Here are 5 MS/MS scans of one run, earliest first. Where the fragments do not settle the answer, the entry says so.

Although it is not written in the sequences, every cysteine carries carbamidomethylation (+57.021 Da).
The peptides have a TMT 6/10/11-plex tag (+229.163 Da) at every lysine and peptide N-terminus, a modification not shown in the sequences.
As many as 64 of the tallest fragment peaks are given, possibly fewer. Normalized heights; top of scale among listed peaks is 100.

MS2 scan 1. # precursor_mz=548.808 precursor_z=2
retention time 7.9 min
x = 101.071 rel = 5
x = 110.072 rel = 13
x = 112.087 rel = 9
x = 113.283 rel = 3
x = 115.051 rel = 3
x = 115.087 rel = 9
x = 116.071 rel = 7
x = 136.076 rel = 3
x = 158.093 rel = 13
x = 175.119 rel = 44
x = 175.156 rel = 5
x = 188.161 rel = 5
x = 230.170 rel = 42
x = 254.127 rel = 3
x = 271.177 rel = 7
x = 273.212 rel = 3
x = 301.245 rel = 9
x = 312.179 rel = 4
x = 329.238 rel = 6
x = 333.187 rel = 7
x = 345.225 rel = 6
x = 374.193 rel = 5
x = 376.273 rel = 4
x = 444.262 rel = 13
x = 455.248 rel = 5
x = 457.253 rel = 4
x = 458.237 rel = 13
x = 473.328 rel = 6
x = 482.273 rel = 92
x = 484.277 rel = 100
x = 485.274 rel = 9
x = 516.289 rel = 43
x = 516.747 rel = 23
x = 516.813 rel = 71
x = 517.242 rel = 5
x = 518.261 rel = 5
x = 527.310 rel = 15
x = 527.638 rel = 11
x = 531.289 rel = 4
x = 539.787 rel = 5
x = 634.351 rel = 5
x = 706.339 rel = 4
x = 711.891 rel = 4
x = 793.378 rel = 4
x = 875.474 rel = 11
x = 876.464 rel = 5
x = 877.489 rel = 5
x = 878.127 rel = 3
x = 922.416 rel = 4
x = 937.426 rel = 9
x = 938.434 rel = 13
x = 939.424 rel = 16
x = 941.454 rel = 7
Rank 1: unidentified

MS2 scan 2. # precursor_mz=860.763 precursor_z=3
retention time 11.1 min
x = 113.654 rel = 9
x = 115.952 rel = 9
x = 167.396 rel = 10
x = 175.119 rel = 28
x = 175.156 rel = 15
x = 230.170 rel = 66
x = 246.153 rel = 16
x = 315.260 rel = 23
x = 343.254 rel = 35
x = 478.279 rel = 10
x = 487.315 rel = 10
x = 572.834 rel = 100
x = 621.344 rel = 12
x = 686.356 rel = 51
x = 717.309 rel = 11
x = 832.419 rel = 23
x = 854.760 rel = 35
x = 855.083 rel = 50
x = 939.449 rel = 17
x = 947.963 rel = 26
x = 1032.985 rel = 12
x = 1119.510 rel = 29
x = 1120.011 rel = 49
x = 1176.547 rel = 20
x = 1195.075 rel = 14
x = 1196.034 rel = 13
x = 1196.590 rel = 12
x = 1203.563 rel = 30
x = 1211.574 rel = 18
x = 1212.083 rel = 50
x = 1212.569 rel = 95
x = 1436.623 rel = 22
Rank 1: LSSGEESNQCDTKPSQQAR (prob. 0.90)
Fragment matches: 175.119 y1 | 230.170 intact tag | 246.153 y2 | 315.260 a1 | 343.254 b1 | 572.834 y8²⁺ | 621.344 y9-H2O²⁺ | 686.356 y6 | 832.419 b6 | 854.760 parent-H2O³⁺ | 855.083 parent-NH3³⁺ | 939.449 y14²⁺ | 947.963 b13²⁺ | 1119.510 y18²⁺ | 1120.011 y18²⁺ 13C | 1195.075 b18-NH3²⁺ | 1203.563 b18²⁺ | 1436.623 b11

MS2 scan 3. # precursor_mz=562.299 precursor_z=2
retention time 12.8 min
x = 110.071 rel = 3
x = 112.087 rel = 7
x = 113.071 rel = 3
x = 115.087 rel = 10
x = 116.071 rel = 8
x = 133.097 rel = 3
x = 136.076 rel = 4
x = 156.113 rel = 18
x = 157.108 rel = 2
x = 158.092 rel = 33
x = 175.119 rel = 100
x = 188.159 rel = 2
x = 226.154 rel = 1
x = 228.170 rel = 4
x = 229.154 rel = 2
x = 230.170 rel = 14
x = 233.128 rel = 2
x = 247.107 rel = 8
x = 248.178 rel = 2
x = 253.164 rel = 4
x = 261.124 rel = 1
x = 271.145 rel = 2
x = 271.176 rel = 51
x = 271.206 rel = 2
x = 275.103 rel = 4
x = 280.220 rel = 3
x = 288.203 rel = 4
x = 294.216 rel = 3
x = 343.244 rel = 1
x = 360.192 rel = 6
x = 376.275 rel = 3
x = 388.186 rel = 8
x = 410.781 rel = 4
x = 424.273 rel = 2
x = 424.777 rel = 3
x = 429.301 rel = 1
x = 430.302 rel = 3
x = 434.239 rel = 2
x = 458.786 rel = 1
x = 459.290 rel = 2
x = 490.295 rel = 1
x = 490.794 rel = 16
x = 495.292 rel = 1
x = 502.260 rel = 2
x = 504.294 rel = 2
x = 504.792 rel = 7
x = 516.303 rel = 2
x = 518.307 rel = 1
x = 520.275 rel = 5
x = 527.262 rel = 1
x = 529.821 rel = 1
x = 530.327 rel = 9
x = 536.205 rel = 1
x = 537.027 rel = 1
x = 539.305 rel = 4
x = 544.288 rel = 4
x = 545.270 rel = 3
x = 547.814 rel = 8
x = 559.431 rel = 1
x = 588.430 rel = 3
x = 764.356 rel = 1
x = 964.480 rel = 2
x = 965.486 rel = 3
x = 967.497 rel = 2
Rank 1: unidentified

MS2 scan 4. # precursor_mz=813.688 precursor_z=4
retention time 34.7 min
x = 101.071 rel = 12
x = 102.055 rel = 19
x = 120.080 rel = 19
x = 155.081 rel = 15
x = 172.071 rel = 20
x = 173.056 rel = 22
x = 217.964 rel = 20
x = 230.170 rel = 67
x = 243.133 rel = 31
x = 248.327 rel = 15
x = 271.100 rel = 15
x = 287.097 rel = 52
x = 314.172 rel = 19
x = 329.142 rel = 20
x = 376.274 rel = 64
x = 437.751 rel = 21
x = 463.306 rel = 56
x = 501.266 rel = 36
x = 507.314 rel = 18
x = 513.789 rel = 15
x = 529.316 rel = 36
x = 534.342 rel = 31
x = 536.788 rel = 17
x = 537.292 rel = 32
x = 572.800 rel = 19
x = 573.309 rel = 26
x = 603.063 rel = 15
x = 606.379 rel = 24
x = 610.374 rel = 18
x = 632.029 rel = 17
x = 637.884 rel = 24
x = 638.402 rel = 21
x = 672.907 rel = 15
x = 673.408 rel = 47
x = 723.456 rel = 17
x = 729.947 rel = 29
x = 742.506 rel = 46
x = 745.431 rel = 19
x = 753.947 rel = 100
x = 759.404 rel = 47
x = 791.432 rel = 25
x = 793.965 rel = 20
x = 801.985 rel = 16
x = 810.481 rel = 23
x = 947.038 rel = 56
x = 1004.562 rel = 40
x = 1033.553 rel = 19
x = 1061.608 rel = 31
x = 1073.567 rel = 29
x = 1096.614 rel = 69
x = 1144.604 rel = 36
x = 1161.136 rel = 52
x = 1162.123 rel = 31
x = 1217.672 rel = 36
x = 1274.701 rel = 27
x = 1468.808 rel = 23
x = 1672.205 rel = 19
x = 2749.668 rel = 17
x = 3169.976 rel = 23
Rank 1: unidentified

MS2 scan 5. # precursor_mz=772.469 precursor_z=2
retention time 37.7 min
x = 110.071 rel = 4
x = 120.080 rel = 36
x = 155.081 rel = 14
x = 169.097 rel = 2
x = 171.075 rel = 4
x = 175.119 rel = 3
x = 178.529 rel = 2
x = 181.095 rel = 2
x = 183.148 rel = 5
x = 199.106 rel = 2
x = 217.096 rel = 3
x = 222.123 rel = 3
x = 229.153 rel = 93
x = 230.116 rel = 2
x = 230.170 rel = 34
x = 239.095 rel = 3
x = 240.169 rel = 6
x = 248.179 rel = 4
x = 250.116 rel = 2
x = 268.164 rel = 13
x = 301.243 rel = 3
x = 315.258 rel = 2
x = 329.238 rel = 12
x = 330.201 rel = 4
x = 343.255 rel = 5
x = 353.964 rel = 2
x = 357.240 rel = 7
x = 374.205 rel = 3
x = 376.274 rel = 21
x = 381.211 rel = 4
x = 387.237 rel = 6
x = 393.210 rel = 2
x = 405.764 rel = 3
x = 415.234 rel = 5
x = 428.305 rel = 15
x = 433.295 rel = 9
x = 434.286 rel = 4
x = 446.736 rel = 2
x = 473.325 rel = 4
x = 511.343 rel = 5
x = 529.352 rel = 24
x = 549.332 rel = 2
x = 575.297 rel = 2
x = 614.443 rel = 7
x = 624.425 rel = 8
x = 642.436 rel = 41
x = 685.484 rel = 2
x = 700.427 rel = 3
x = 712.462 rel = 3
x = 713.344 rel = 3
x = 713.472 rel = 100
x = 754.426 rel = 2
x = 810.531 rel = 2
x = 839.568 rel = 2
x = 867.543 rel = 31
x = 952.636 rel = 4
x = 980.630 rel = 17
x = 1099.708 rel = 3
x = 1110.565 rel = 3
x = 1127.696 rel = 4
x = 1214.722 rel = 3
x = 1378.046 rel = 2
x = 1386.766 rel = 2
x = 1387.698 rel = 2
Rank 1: no peptide assigned

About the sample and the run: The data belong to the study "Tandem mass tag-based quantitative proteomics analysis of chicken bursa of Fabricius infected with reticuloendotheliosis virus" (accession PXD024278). The sample material stems from Gallus gallus. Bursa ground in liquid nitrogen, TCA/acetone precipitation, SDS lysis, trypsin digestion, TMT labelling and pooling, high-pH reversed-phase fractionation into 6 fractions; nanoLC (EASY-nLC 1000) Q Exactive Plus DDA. Experimental condition: strain: specific-pathogen-free chicken; material: bursa of Fabricius; fraction: 5. Enzymatic digestion was performed using trypsin. Instrument = Q Exactive Plus; fragmentation = HCD.